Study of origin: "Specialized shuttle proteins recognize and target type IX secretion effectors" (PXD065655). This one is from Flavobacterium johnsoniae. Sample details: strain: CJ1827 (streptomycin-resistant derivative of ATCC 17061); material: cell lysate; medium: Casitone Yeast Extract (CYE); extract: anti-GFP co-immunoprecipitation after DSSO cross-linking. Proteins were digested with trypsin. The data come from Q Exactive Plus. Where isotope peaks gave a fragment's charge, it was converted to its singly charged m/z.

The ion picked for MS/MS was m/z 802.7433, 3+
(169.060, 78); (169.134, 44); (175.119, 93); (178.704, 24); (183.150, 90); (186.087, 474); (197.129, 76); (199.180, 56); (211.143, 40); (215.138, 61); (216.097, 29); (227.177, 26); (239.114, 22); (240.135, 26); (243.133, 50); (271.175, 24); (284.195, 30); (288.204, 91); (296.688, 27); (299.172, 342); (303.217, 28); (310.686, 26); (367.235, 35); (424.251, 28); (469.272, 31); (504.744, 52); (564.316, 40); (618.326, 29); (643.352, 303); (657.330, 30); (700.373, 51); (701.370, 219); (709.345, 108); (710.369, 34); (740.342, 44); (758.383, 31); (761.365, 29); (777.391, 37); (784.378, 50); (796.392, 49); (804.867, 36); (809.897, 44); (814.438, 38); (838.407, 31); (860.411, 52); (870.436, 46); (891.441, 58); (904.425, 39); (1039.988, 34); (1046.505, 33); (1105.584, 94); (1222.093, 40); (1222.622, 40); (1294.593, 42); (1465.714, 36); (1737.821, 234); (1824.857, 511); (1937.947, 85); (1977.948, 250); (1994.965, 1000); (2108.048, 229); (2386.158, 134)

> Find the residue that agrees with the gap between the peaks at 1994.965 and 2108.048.
gap=113.083; residue=leucine or isoleucine (L/I); residue mass=113.084

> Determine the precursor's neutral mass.
Multiplying (m/z − 1.00728) by 3 gives a neutral mass of 2405.208 Da.

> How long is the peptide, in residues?
It has 23 residues.

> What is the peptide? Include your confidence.
1. GQLIGLSGNTGSSEGPHLHFEIR | 99%

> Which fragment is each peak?
1994.97 y19, 1824.86 y17, 186.09 b2, 299.17 b3, 1977.95 y19-NH3, 1737.82 y16, 2108.05 y20, 701.37 y5, 1105.58 y9, 175.12 y1, 288.20 y2, 1937.95 y18, 169.06 b2-NH3, 215.14 EI-CO internal, 199.18 LI-CO internal, 860.41 y16-H2O 2+, 243.13 EI internal, 564.32 y4, 904.43 y17-NH3 2+, 1465.71 y13, 469.27 b5, 284.20 LIG internal, 216.10 NT internal, 227.18 LI internal, 271.18 a3

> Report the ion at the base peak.
m/z 1994.965 is assigned as y19, that is, the last 19 residues (GLSGNTGSSEGPHLHFEIR), charge 1+.